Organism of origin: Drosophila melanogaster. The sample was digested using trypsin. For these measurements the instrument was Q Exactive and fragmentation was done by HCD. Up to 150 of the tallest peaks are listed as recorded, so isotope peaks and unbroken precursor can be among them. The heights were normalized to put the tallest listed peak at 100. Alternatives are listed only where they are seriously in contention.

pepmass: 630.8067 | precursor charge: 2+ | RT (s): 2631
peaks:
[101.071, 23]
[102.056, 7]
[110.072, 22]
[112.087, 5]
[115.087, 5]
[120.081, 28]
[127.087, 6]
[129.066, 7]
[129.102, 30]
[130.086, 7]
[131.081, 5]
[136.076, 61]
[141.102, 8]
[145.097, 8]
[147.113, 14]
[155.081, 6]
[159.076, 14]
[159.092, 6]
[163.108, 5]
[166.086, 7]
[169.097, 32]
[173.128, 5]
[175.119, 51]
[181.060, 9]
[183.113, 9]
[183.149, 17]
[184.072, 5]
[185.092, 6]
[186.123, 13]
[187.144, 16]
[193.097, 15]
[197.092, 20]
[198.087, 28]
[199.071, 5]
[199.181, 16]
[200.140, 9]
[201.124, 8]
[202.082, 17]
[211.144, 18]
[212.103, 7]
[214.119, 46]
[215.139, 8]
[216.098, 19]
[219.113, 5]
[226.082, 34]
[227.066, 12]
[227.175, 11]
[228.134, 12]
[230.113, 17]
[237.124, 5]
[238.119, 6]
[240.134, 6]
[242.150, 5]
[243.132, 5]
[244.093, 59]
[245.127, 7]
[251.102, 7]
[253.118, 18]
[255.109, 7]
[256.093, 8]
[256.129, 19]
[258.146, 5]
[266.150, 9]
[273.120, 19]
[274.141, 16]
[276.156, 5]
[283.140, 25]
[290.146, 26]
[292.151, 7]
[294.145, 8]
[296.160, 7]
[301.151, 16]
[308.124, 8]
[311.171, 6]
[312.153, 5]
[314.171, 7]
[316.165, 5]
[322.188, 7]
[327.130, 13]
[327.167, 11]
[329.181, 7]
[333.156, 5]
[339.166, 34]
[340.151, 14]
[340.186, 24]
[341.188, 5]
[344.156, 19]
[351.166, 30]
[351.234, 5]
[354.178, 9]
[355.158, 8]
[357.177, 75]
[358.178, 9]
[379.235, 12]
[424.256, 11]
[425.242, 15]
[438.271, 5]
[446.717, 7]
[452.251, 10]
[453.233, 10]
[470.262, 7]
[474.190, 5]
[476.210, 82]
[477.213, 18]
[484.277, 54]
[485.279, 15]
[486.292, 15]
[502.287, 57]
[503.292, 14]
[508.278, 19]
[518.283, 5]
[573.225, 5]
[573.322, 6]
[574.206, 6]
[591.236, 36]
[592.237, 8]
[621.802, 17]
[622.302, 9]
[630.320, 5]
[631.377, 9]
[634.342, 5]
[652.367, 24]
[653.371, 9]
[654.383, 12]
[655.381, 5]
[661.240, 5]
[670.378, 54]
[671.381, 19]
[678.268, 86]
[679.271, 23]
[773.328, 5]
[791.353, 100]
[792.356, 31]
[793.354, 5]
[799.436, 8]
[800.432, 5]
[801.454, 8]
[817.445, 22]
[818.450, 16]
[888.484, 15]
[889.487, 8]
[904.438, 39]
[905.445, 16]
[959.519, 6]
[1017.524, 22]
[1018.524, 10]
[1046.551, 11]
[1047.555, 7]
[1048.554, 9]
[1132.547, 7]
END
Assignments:
  101.071 a1
  102.056 imm(E)
  112.087 imm(R-NH3)
  173.128 internal-LS-CO
  175.119 y1
  183.113 internal-LS-H2O
  199.181 internal-LI-CO
  201.124 internal-LS
  216.098 a2
  226.082 b2-H2O
  227.066 b2-NH3
  227.175 internal-LI
  244.093 b2
  273.120 y2-NH3
  290.146 y2
  329.181 a3
  339.166 b3-H2O
  340.151 b3-NH3
  357.177 b3
  358.178 b3 M+1
  452.251 b4-H2O
  453.233 b4-NH3
  470.262 b4
  476.210 y4
  477.213 y4 M+1
  573.225 y5-H2O
  574.206 y5-NH3
  591.236 y5
  592.237 y5 M+1
  621.802 p-H2O^2
  622.302 p-H2O^2 M+1
  652.367 b6-H2O
  653.371 b6-H2O M+1
  661.240 y6-NH3
  670.378 b6
  671.381 b6 M+1
  678.268 y6
  679.271 y6 M+1
  791.353 y7
  792.356 y7 M+1
  793.354 y7 M+2
  904.438 y8
  905.445 y8 M+1
  1017.524 y9
  1018.524 y9 M+1
  1132.547 y10
Candidate: QDLILSN(deam)GEDR
Match confidence: very strong, 99%
Alternative assignments: n/a
Mods: deamidation on N7
Formula: C51H85N15O22
Theoretical neutral mass: 1259.5994 Da
Mass error: -0.4 ppm
Bond coverage: 9 of 10